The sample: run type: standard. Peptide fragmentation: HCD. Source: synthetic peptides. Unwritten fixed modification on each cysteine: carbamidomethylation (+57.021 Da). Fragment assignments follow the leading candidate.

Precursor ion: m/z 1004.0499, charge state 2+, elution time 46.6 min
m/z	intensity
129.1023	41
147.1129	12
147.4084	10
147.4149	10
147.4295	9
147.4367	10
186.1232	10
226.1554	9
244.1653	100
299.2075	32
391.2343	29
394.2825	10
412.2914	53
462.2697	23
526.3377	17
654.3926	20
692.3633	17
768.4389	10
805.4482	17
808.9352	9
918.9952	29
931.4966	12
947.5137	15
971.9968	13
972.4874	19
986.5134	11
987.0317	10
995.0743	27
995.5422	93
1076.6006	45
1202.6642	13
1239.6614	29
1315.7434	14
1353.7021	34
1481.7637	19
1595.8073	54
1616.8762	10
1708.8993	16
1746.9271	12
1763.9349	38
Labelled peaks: y2 244.1653 | precursor-17^2 995.5422 | y14 1595.8073 | b4 412.2914 | y10 1076.6006 | y1-18 129.1023 | b16 1763.9349 | y12 1353.7021 | b3 299.2075 | y3 391.2343 | y11 1239.6614 | y16^2 918.9952 | y4 462.2697 | b6 654.3926 | y13 1481.7637 | y7 805.4482 | b5 526.3377 | y6 692.3633 | y15 1708.8993 | y17^2 947.5137 | b12 1315.7434 | b11 1202.6642 | b8 931.4966 | b16-17 1746.9271 | y1 147.1129 | b15 1616.8762 | b7 768.4389 | b4-18 394.2825 | internal-GK 186.1232 | b15^2 808.9352 | y2-18 226.1554
What it could be:
1. LGKINQNYASIITEAFPK (firm)
Molecular formula: C92H147N23O27; Theoretical neutral mass: 2006.0837 Da; Mass error: +0.8 ppm; Explained intensity: 88%; Cleavages seen: 14 of 17; Precursor neutral mass: 2006.085 Da; Residues whose order the peaks leave open: A9-I11, T13-E14